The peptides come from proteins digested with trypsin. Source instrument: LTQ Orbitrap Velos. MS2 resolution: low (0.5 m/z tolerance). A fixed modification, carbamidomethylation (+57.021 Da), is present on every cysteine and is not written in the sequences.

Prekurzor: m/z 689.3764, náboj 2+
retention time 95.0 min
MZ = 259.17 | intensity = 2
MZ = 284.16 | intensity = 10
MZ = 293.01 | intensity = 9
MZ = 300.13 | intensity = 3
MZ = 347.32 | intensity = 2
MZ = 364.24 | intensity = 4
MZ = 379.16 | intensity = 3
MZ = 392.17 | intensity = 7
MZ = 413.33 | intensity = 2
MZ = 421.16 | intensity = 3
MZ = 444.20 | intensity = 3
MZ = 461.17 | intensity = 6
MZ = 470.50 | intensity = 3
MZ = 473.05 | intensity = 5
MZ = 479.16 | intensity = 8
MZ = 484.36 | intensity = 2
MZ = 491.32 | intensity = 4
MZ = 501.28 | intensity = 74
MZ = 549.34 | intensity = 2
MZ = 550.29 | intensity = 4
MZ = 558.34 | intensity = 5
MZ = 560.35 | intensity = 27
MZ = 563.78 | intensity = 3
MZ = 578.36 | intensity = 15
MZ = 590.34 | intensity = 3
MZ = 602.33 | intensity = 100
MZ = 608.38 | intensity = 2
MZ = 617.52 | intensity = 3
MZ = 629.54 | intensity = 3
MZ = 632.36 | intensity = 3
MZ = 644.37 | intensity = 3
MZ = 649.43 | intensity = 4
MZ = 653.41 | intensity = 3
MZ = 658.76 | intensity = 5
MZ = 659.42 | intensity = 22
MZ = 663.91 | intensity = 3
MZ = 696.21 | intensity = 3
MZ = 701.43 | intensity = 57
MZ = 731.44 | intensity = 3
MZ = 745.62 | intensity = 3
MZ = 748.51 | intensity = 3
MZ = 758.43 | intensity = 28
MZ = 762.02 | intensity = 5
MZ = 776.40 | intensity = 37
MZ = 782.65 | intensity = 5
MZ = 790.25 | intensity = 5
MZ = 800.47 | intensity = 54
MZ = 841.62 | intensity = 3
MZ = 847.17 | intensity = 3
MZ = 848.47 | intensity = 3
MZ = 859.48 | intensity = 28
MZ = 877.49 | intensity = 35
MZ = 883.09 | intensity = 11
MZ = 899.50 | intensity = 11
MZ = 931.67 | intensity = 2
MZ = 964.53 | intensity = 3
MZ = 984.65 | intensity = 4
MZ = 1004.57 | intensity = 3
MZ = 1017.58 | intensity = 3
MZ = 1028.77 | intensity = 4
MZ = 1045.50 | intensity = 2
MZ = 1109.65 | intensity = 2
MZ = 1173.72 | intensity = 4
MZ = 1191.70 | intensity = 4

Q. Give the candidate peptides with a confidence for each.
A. SVYEVVVTPQTR
P(correct): 99%

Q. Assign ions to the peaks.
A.
259.17 y2-NH3
461.17 b4-H2O
479.16 b4
501.28 y4
550.29 a5
560.35 b5-H2O
578.36 b5
602.33 y5
659.42 b6-H2O
701.43 y6
758.43 b7-H2O
776.40 b7
800.47 y7
859.48 b8-H2O
877.49 b8
899.50 y8
1173.72 y10-H2O
1191.70 y10

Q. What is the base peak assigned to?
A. m/z 602.33 represents y5, namely the last 5 residues (TPQTR), charge 1+.

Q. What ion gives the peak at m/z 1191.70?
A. m/z 1191.70 is identified as y10, representing the last 10 residues (YEVVVTPQTR), charge 1+.

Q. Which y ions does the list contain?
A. y4, y5, y6, y7, y8 and y10.